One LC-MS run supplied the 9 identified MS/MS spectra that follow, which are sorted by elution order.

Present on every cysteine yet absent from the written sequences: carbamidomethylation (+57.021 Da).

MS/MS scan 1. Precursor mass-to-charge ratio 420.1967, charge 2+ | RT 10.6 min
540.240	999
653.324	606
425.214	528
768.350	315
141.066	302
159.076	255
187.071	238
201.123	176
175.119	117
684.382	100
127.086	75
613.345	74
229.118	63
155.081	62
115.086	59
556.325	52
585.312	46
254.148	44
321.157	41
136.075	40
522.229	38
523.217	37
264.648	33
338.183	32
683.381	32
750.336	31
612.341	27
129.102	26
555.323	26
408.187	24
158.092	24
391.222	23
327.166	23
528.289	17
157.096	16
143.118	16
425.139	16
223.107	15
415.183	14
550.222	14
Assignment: ADIDSYR (prob. 0.99)
Chemical formula: C35H54N10O14
Bond coverage: 6 of 6
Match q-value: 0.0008
Residues the ladder does not order: none
Fragment annotation:
540.240	999 (y4)
653.324	606 (y5)
425.214	528 (y3)
768.350	315 (y6)
141.066	302 (n/a)
159.076	255 (a2)
187.071	238 (b2)
201.123	176 (internal DI-CO)
175.119	117 (y1)
684.382	100 (n/a)
127.086	75 (n/a)
613.345	74 (n/a)
229.118	63 (internal DI)
155.081	62 (n/a)
115.086	59 (n/a)
556.325	52 (n/a)
585.312	46 (n/a)
254.148	44 (n/a)
321.157	41 (y2-NH3)
136.075	40 (immonium Y)
522.229	38 (y4-H2O)
523.217	37 (y4-NH3)
264.648	33 (n/a)
338.183	32 (y2)
683.381	32 (n/a)
750.336	31 (y6-H2O)
612.341	27 (n/a)
129.102	26 (n/a)
555.323	26 (n/a)
408.187	24 (y3-NH3)
158.092	24 (y1-NH3)
391.222	23 (n/a)
327.166	23 (y5++)
528.289	17 (n/a)
157.096	16 (n/a)
143.118	16 (n/a)
425.139	16 (n/a)
223.107	15 (n/a)
415.183	14 (b4)
550.222	14 (n/a)

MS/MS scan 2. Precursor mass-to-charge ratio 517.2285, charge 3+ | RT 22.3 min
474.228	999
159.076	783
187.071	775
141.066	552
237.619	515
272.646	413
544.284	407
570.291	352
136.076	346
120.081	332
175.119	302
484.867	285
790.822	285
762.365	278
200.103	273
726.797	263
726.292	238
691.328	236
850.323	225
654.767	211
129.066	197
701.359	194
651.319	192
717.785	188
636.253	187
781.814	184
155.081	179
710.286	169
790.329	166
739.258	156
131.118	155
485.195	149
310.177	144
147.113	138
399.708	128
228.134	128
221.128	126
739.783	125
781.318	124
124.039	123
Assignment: IQYYCHDPYYK (prob. 0.90)
Chemical formula: C73H96N16O20S
Bond coverage: 4 of 10
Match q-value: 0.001
Residues the ladder does not order: I1-Q2, Y3-D7, P8-Y9
Fragment annotation:
474.228	999 (n/a)
159.076	783 (n/a)
187.071	775 (n/a)
141.066	552 (n/a)
237.619	515 (n/a)
272.646	413 (n/a)
544.284	407 (n/a)
570.291	352 (y4)
136.076	346 (immonium Y)
120.081	332 (n/a)
175.119	302 (n/a)
484.867	285 (n/a)
790.822	285 (n/a)
762.365	278 (n/a)
200.103	273 (n/a)
726.797	263 (n/a)
726.292	238 (n/a)
691.328	236 (n/a)
850.323	225 (n/a)
654.767	211 (y9++)
129.066	197 (n/a)
701.359	194 (n/a)
651.319	192 (n/a)
717.785	188 (n/a)
636.253	187 (n/a)
781.814	184 (n/a)
155.081	179 (n/a)
710.286	169 (b5-H2O)
790.329	166 (n/a)
739.258	156 (n/a)
131.118	155 (n/a)
485.195	149 (n/a)
310.177	144 (y2)
147.113	138 (y1)
399.708	128 (n/a)
228.134	128 (n/a)
221.128	126 (n/a)
739.783	125 (n/a)
781.318	124 (n/a)
124.039	123 (n/a)

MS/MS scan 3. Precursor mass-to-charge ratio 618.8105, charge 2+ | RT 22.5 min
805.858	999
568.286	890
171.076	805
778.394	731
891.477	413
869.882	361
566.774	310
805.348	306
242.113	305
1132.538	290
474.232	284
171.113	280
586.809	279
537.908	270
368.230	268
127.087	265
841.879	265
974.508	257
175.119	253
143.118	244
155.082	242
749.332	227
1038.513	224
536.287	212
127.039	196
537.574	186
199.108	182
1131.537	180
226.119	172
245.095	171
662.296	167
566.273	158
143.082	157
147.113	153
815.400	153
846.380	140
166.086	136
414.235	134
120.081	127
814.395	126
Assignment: TPM[Oxidation]LSADVSTAK (prob. 0.90)
Chemical formula: C51H89N13O20S
Bond coverage: 5 of 11
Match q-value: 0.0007
Residues the ladder does not order: S5-A11
Fragment annotation:
805.858	999 (n/a)
568.286	890 (y11++)
171.076	805 (n/a)
778.394	731 (y8)
891.477	413 (y9)
869.882	361 (n/a)
566.774	310 (n/a)
805.348	306 (n/a)
242.113	305 (n/a)
1132.538	290 (n/a)
474.232	284 (n/a)
171.113	280 (a2)
586.809	279 (prec-CH4SO++)
537.908	270 (n/a)
368.230	268 (n/a)
127.087	265 (n/a)
841.879	265 (n/a)
974.508	257 (y10-CH4SO)
175.119	253 (n/a)
143.118	244 (n/a)
155.082	242 (n/a)
749.332	227 (n/a)
1038.513	224 (y10)
536.287	212 (y11-CH4SO++)
127.039	196 (n/a)
537.574	186 (n/a)
199.108	182 (b2)
1131.537	180 (n/a)
226.119	172 (n/a)
245.095	171 (n/a)
662.296	167 (n/a)
566.273	158 (n/a)
143.082	157 (n/a)
147.113	153 (y1)
815.400	153 (n/a)
846.380	140 (n/a)
166.086	136 (n/a)
414.235	134 (n/a)
120.081	127 (n/a)
814.395	126 (n/a)

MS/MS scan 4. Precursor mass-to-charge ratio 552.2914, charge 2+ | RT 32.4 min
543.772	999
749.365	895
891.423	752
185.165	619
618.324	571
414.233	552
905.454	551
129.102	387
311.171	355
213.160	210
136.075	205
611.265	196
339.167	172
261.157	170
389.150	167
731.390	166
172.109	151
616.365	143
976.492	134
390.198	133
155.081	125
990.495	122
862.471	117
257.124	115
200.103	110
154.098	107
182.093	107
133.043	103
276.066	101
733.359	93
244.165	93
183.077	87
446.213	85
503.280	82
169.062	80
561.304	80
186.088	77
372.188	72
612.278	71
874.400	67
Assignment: IVCDLIENK (prob. 0.99)
Chemical formula: C47H82N12O16S
Bond coverage: 7 of 8
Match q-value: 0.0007
Residues the ladder does not order: N8-K9
Fragment annotation:
543.772	999 (prec-NH3++)
749.365	895 (n/a)
891.423	752 (y7)
185.165	619 (a2)
618.324	571 (n/a)
414.233	552 (n/a)
905.454	551 (n/a)
129.102	387 (y1-H2O)
311.171	355 (n/a)
213.160	210 (b2)
136.075	205 (n/a)
611.265	196 (n/a)
339.167	172 (n/a)
261.157	170 (y2)
389.150	167 (internal CDL)
731.390	166 (y6)
172.109	151 (n/a)
616.365	143 (y5)
976.492	134 (n/a)
390.198	133 (y3)
155.081	125 (n/a)
990.495	122 (y8)
862.471	117 (n/a)
257.124	115 (n/a)
200.103	110 (n/a)
154.098	107 (n/a)
182.093	107 (n/a)
133.043	103 (immonium C(cam))
276.066	101 (n/a)
733.359	93 (n/a)
244.165	93 (n/a)
183.077	87 (n/a)
446.213	85 (y7++)
503.280	82 (y4)
169.062	80 (n/a)
561.304	80 (n/a)
186.088	77 (n/a)
372.188	72 (y3-H2O)
612.278	71 (n/a)
874.400	67 (y7-NH3)

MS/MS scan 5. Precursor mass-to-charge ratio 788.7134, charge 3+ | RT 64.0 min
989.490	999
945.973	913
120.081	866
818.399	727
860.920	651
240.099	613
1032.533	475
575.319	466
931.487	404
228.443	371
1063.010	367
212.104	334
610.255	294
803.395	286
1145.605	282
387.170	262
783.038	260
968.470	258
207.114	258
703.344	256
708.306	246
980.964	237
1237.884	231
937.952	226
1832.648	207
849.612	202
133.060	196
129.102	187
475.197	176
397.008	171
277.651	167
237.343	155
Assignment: [Gln->pyro-Glu]-QQFSGIDEHGHLTINTELEGR (prob. 0.90)
Chemical formula: C101H154N30O36
Bond coverage: 9 of 20
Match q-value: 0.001
Residues the ladder does not order: Q1-Q2, G5-I6, E8-H11, N15-R21
Fragment annotation:
989.490	999 (y18++)
945.973	913 (y17++)
120.081	866 (immonium F)
818.399	727 (y7)
860.920	651 (y15++)
240.099	613 (b2)
1032.533	475 (y9)
575.319	466 (n/a)
931.487	404 (y8)
228.443	371 (n/a)
1063.010	367 (y19++)
212.104	334 (a2)
610.255	294 (b11++)
803.395	286 (y14++)
1145.605	282 (y10)
387.170	262 (b3)
783.038	260 (prec-NH3+++)
968.470	258 (n/a)
207.114	258 (n/a)
703.344	256 (n/a)
708.306	246 (n/a)
980.964	237 (y18-NH3++)
1237.884	231 (n/a)
937.952	226 (n/a)
1832.648	207 (n/a)
849.612	202 (n/a)
133.060	196 (n/a)
129.102	187 (n/a)
475.197	176 (n/a)
397.008	171 (n/a)
277.651	167 (n/a)
237.343	155 (n/a)

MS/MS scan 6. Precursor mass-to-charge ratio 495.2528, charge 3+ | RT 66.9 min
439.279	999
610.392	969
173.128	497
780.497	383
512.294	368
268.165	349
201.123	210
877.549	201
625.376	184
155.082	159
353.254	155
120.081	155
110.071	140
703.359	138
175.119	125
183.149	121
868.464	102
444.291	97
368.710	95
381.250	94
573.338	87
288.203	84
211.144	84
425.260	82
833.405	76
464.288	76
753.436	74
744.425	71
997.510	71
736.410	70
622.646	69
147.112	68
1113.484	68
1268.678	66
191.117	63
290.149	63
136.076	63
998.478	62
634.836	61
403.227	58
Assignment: AFALYSEEEGVLR (prob. 0.90)
Chemical formula: C67H102N16O22
Bond coverage: 5 of 12
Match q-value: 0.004
Residues the ladder does not order: A1-A3, L4-E8, G10-V11
Fragment annotation:
439.279	999 (n/a)
610.392	969 (n/a)
173.128	497 (n/a)
780.497	383 (n/a)
512.294	368 (n/a)
268.165	349 (n/a)
201.123	210 (n/a)
877.549	201 (n/a)
625.376	184 (n/a)
155.082	159 (n/a)
353.254	155 (n/a)
120.081	155 (immonium F)
110.071	140 (n/a)
703.359	138 (n/a)
175.119	125 (y1)
183.149	121 (n/a)
868.464	102 (n/a)
444.291	97 (y4)
368.710	95 (n/a)
381.250	94 (n/a)
573.338	87 (y5)
288.203	84 (y2)
211.144	84 (n/a)
425.260	82 (n/a)
833.405	76 (n/a)
464.288	76 (n/a)
753.436	74 (n/a)
744.425	71 (n/a)
997.510	71 (n/a)
736.410	70 (n/a)
622.646	69 (n/a)
147.112	68 (n/a)
1113.484	68 (n/a)
1268.678	66 (n/a)
191.117	63 (a2)
290.149	63 (b3)
136.076	63 (immonium Y)
998.478	62 (n/a)
634.836	61 (n/a)
403.227	58 (n/a)
Apparently also in the isolation window: ISIEMHGTLEDQLSHLR (4+), giving 201.123 (b2) | 425.260 (y3) | 512.294 (y4) | 625.376 (y5) | 753.436 (y6) | 868.464 (y7) | 997.510 (y8)

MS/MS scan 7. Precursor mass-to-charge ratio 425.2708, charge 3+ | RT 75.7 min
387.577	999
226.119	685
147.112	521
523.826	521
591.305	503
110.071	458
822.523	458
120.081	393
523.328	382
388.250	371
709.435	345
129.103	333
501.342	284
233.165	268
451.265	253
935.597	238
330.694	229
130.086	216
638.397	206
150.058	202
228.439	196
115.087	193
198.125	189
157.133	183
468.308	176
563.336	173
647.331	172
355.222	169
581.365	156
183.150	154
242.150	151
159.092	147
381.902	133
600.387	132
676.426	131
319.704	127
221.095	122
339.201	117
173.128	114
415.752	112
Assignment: LPQILAHLGALK (prob. 0.99)
Chemical formula: C60H104N16O14
Bond coverage: 8 of 11
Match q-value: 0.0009
Residues the ladder does not order: P2-Q3, G9-L11
Fragment annotation:
387.577	999 (y11+++)
226.119	685 (n/a)
147.112	521 (y1)
523.826	521 (y10-NH3++)
591.305	503 (n/a)
110.071	458 (immonium H)
822.523	458 (y8)
120.081	393 (n/a)
523.328	382 (n/a)
388.250	371 (y4)
709.435	345 (y7)
129.103	333 (y1-H2O)
501.342	284 (y5)
233.165	268 (n/a)
451.265	253 (n/a)
935.597	238 (y9)
330.694	229 (n/a)
130.086	216 (y1-NH3)
638.397	206 (y6)
150.058	202 (n/a)
228.439	196 (n/a)
115.087	193 (n/a)
198.125	189 (n/a)
157.133	183 (n/a)
468.308	176 (y9++)
563.336	173 (n/a)
647.331	172 (n/a)
355.222	169 (y7++)
581.365	156 (n/a)
183.150	154 (a2)
242.150	151 (internal LGA)
159.092	147 (n/a)
381.902	133 (n/a)
600.387	132 (n/a)
676.426	131 (n/a)
319.704	127 (y6++)
221.095	122 (n/a)
339.201	117 (b3)
173.128	114 (n/a)
415.752	112 (n/a)

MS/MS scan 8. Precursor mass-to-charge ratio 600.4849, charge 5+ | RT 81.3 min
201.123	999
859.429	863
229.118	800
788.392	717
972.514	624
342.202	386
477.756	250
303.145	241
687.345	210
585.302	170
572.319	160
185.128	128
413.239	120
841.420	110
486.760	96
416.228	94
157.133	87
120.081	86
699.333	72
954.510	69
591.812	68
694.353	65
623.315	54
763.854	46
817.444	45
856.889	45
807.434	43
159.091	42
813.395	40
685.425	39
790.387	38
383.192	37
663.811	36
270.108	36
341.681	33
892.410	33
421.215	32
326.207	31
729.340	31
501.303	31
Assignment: KPDPFPMPSFAAWEAASELHSFHQDR (prob. 0.90)
Chemical formula: C137H192N36O39S
Bond coverage: 8 of 25
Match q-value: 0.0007
Residues the ladder does not order: K1-F5, P8-A11, A16-R26
Fragment annotation:
201.123	999 (n/a)
859.429	863 (n/a)
229.118	800 (n/a)
788.392	717 (n/a)
972.514	624 (n/a)
342.202	386 (n/a)
477.756	250 (n/a)
303.145	241 (n/a)
687.345	210 (n/a)
585.302	170 (b5)
572.319	160 (n/a)
185.128	128 (n/a)
413.239	120 (n/a)
841.420	110 (n/a)
486.760	96 (n/a)
416.228	94 (n/a)
157.133	87 (n/a)
120.081	86 (immonium F)
699.333	72 (y12++)
954.510	69 (n/a)
591.812	68 (n/a)
694.353	65 (n/a)
623.315	54 (n/a)
763.854	46 (y13++)
817.444	45 (n/a)
856.889	45 (y14++)
807.434	43 (n/a)
159.091	42 (immonium W)
813.395	40 (b7)
685.425	39 (n/a)
790.387	38 (n/a)
383.192	37 (n/a)
663.811	36 (y11++)
270.108	36 (n/a)
341.681	33 (b6++)
892.410	33 (y15++)
421.215	32 (n/a)
326.207	31 (n/a)
729.340	31 (y19+++)
501.303	31 (n/a)

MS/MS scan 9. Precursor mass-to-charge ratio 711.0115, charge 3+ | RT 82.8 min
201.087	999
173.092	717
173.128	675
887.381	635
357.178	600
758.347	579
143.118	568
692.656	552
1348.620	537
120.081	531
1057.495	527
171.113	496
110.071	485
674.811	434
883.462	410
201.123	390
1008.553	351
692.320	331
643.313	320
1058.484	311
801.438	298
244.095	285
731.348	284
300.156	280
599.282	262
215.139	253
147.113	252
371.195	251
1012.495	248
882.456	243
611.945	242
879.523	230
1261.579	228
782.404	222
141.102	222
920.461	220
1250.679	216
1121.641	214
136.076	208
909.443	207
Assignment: AELDQLLSGFGLEDSANSHK (prob. 0.99)
Chemical formula: C91H143N25O34
Bond coverage: 10 of 19
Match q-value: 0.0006
Residues the ladder does not order: A1-E2, D4-L6, G9-F10, G11-L12, S15-H19
Fragment annotation:
201.087	999 (b2)
173.092	717 (a2)
173.128	675 (internal LS-CO)
887.381	635 (y8)
357.178	600 (internal LDQ)
758.347	579 (y7)
143.118	568 (internal GL-CO)
692.656	552 (n/a)
1348.620	537 (y13)
120.081	531 (immonium F)
1057.495	527 (y10)
171.113	496 (internal GL)
110.071	485 (immonium H)
674.811	434 (y13++)
883.462	410 (n/a)
201.123	390 (internal LS)
1008.553	351 (n/a)
692.320	331 (n/a)
643.313	320 (y6)
1058.484	311 (n/a)
801.438	298 (n/a)
244.095	285 (internal DQ)
731.348	284 (y14++)
300.156	280 (internal GLE)
599.282	262 (n/a)
215.139	253 (n/a)
147.113	252 (y1)
371.195	251 (n/a)
1012.495	248 (n/a)
882.456	243 (n/a)
611.945	242 (n/a)
879.523	230 (n/a)
1261.579	228 (y12)
782.404	222 (n/a)
141.102	222 (n/a)
920.461	220 (n/a)
1250.679	216 (n/a)
1121.641	214 (n/a)
136.076	208 (n/a)
909.443	207 (y17++)

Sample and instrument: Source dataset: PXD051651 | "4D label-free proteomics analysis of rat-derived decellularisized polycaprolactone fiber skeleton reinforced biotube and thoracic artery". Sample from Rattus norvegicus. Decellularized scaffolds trypsin-digested; peptides separated on EASY-nLC 1000 nano-UHPLC, NSI ionization, analysed label-free (4D) on Orbitrap Exploris 480. The sample: material: decellularized polycaprolactone fiber reinforced biotube. Proteins were proteolysed with trypsin. MS/MS fragmentation: HCD.